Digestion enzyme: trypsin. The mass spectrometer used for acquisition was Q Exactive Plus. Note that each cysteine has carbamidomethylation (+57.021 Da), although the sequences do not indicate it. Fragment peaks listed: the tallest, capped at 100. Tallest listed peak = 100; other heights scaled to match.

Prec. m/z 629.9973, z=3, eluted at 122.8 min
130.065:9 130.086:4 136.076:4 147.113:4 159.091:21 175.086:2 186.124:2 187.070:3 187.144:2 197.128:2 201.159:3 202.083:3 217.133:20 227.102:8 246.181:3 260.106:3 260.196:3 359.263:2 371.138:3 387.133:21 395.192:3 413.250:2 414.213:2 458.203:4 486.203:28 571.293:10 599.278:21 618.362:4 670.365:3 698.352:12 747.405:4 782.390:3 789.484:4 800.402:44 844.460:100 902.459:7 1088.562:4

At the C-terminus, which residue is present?
Lysine (K).

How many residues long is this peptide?
The peptide has 17 residues.

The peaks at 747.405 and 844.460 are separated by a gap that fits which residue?
They sit 97.055 apart, and that matches proline (P) (residue mass 97.053).

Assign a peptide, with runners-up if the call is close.
GKGVAWSNPFPECVIVK 99%

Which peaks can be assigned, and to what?
y7 844.460, b8 800.402, internal PECV 486.203, immonium W 159.091, internal PEC 387.133, internal PECVIV 698.352, b11(2+) 571.293, internal PE 227.102, y1-NH3 130.086, y6 747.405, y1 147.113, y5 618.362, b8-H2O 782.390, y2 246.181, internal SN 202.083, internal CV 260.106, y7-NH3(2+) 414.213, b5 413.250, y3 359.263, b2 186.124

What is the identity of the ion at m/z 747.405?
m/z 747.405 represents y6, namely the last 6 residues (ECVIVK), charge 1+.

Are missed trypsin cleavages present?
Missed sites: 1, after K2.

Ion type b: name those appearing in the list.
b2, b5, b8 and b11.

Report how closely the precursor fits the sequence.
The error is -0.6 ppm relative to the theoretical m/z of 629.9977.